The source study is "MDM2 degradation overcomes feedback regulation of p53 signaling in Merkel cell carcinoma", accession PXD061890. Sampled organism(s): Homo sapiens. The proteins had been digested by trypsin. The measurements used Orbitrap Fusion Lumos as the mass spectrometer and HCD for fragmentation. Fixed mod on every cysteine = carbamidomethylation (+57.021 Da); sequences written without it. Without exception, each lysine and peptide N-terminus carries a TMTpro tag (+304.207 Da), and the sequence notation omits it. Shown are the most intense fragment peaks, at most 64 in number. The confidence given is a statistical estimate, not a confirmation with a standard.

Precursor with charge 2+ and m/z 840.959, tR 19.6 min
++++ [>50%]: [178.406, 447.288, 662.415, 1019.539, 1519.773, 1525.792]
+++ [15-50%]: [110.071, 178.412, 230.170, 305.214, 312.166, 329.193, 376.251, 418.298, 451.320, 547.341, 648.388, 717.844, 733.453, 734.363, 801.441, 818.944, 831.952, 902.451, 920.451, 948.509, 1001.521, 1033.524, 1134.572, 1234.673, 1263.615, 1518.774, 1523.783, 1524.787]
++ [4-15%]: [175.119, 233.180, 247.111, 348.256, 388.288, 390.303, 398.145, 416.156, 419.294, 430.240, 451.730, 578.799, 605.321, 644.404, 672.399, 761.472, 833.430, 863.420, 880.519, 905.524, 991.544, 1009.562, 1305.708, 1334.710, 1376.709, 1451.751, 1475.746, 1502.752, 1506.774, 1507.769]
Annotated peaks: 1263.615 y13, 1134.572 y12, 418.298 b1, 831.952 prec-18^2, 312.166 y3-17, 305.214 intact tag, 329.193 y3, 547.341 b2, 1033.524 y11, 648.388 b3, 761.472 b4, 175.119 y1, 905.524 b6, 863.420 y9, 390.303 a1, 430.240 y4, 1334.710 b11-18
Peptide matches:
  LETLGSASTSTPGR	99%
Modifications: only the fixed ones | Theoretical neutral mass: 1679.9015 Da | Matched intensity: 21% | Bonds covered: 9 of 13 | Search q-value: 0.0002 | From protein: Sororin (CDCA5, Q96FF9) | Location: 149-162 | Observed mass: 1679.903 Da